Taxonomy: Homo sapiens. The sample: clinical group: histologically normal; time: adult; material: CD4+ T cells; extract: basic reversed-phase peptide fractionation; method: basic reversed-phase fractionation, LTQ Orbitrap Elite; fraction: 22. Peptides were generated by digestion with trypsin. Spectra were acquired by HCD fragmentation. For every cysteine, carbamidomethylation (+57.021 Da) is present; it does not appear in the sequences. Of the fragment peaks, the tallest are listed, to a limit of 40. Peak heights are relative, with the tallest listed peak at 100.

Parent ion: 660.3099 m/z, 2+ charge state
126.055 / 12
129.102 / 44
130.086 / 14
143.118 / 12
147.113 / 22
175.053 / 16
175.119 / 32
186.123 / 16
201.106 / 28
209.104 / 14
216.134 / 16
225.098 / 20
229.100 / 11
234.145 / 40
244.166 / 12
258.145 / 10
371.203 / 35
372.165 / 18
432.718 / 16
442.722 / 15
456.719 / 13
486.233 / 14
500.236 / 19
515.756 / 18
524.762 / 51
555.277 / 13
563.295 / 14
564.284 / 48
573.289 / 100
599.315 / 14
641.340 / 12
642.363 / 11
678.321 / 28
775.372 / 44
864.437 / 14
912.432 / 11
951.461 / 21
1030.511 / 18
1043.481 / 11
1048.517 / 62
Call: (+43.01)-MPPSHQLDHSK
Match probability: 99%
Alternatives: none close
Modified residues: carbamylation on the N-terminus; Calculated mass: 1318.6088 Da; Mass error: -2.7 ppm; Bond coverage: 9 of 10; Taxon: Homo sapiens; Observed mass: 1318.605 Da
Annotation:
147.113 y1
234.145 y2
371.203 y3
486.233 y4
599.315 y5
864.437 y7
432.718 y7++
951.461 y8
1048.517 y9
524.762 y9++
573.289 y10++
175.053 b1
129.102 y1-H2O
130.086 y1-NH3
216.134 y2-H2O
1030.511 y9-H2O
515.756 y9-H2O++
564.284 y10-H2O++
225.098 int SH
563.295 int PSHQL
678.321 int PSHQLD